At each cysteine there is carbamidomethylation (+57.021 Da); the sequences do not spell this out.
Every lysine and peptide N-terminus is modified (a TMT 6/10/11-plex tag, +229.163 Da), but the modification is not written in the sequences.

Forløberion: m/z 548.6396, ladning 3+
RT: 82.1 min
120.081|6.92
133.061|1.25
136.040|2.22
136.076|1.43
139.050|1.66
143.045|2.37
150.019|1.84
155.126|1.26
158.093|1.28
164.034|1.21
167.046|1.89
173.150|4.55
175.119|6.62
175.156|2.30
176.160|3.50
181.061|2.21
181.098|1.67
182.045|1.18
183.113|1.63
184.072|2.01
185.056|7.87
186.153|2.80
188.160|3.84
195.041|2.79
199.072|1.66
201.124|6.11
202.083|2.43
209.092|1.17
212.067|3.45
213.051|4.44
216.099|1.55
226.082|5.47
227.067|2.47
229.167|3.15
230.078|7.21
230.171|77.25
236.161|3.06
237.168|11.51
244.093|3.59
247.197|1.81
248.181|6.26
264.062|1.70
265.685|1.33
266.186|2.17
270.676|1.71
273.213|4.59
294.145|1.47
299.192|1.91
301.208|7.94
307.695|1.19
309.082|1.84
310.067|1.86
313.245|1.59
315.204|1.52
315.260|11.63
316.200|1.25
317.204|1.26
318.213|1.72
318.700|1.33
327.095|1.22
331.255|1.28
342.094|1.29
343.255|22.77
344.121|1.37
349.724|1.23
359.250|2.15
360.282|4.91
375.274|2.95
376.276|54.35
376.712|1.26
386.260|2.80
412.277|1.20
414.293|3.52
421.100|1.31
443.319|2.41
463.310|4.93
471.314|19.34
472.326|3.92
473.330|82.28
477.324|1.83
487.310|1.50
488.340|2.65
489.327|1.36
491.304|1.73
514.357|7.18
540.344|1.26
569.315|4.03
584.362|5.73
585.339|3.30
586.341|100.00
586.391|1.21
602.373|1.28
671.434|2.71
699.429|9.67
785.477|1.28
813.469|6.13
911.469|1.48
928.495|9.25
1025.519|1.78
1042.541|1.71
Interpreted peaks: 376.276 = y1 | 473.330 = y2 | 237.168 = y2^2+ | 602.373 = y3 | 343.255 = b1 | 471.314 = b2 | 586.341 = b3 | 699.429 = b4 | 813.469 = b5 | 928.495 = b6 | 1042.541 = b7 | 359.250 = y1-NH3 | 584.362 = y3-H2O | 569.315 = b3-NH3 | 911.469 = b6-NH3 | 1025.519 = b7-NH3 | 315.260 = a1 | 443.319 = a2 | 671.434 = a4 | 785.477 = a5 | 202.083 = internal ND-CO | 216.099 = internal QD-CO | 230.078 = internal ND | 244.093 = internal QD | 344.121 = internal NDN | 230.171 = whole tag
Possible peptides:
- IQDINDNEPK (prob. 0.99)
Intensity explained: 69%
Bond coverage: 9 of 9
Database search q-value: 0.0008
Neutral mass: 1642.897 Da
Order not fixed by the main ion series: none

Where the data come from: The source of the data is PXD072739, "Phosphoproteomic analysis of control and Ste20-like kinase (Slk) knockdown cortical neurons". Source organism: Mus musculus. Experimental condition: material: cultured cortical neurons; time: 14-15 days in vitro; medium: Basal Medium Eagle with B-27, FBS, glucose, L-glutamine; extract: phosphopeptide enrichment; mixed conditions: control vector (channels 126-128C) and Slk knockdown shRNA (channels 129N-131). Cleaved with trypsin. Instrument and fragmentation method: Q Exactive, HCD.